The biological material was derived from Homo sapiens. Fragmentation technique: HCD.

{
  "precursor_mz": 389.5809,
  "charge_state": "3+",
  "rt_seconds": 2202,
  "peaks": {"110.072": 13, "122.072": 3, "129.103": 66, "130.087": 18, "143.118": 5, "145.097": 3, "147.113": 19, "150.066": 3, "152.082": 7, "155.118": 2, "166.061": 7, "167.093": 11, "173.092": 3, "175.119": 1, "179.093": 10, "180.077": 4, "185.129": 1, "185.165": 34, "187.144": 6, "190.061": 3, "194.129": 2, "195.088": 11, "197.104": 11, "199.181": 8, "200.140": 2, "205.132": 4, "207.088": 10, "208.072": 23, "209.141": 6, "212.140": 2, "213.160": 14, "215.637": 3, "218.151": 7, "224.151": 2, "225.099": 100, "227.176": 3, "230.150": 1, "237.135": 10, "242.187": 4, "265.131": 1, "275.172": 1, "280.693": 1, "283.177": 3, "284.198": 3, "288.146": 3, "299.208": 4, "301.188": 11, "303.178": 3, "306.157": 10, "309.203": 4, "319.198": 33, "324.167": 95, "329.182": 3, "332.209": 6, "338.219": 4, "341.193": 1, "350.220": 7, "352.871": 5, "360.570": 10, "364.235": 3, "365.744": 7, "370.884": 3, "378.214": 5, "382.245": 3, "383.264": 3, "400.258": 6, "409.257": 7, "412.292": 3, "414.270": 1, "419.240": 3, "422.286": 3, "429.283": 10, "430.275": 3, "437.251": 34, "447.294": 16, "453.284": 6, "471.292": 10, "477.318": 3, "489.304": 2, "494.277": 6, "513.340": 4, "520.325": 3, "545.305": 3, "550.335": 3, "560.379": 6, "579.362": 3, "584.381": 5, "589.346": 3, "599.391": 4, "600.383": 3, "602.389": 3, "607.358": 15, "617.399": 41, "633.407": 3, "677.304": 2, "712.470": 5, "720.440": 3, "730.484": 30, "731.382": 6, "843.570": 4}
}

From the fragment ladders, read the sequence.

The precursor at m/z 389.5809, charge 3+, has a neutral mass of 1165.721 Da.

y series, reading in from the C-terminus, initial value water plus a proton (19.018):
y1 147.113: +128.095 = K
y2 218.151: +71.038 = A
y3 319.198: +101.047 = T
y4 447.294: +128.096 = K
y5 560.379: +113.085 = L/I
y6 617.399: +57.020 = G
y7 730.484: +113.085 = L/I
y8 843.570: +113.086 = L/I
Remainder from the last y ion to MH+: 323.16 = a gap (could be H + W, in either order)

Start at 1.007 (a proton) and follow the b series from the N-terminus:
b2 225.099: +224.092 = a gap (could be H + S, in either order)
b3 324.167: +99.068 = V
b4 437.251: +113.084 = L/I
b5 550.335: +113.084 = L/I
b6 607.358: +57.023 = G
b7 720.440: +113.082 = L/I

That gives [224.092]VLLGLKTAK; these steps do not settle the rest. L = Leu or Ile.

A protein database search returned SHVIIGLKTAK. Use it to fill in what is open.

- SH: calculated 224.091, observed 224.092
The whole peptide comes to 1165.718 Da, against 1165.721 measured.

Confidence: very high, 99%
Ions assigned:
  225.099 b2
  324.167 b3
  129.103 y1-H2O
  617.399 y6
  437.251 b4
  185.165 int VI-CO
  319.198 y3
  730.484 y7
  147.113 y1
  130.087 y1-NH3
  447.294 y4
  607.358 b6
  213.160 int VI
  110.072 immonium H
  301.188 y3-H2O
  197.104 a2
  207.088 b2-H2O
  237.135 int HV
  360.570 y10^3
  306.157 b3-H2O
  429.283 y4-H2O
  199.181 int II-CO
  218.151 y2
  409.257 a4
  365.744 y7^2
  350.220 int HVI
  400.258 int GLKT
  209.141 int HV-CO
  560.379 y5
  712.470 y7-H2O
  599.391 y6-H2O
  242.187 int LK
  309.203 y6^2
  299.208 int GLK
  843.570 y8
  720.440 b7
  422.286 y8^2
  145.097 int TA-CO
  215.637 y4-NH3^2
  579.362 a6
  284.198 int IIG
  550.335 b5
  383.264 int VIIG
  589.346 b6-H2O
  412.292 int IGLK
  173.092 int TA
  227.176 int II
  419.240 b4-H2O
  224.151 y4^2
  212.140 int KT-H2O
  200.140 y2-H2O
  230.150 int KT
  414.270 int LKTA
  280.693 y5^2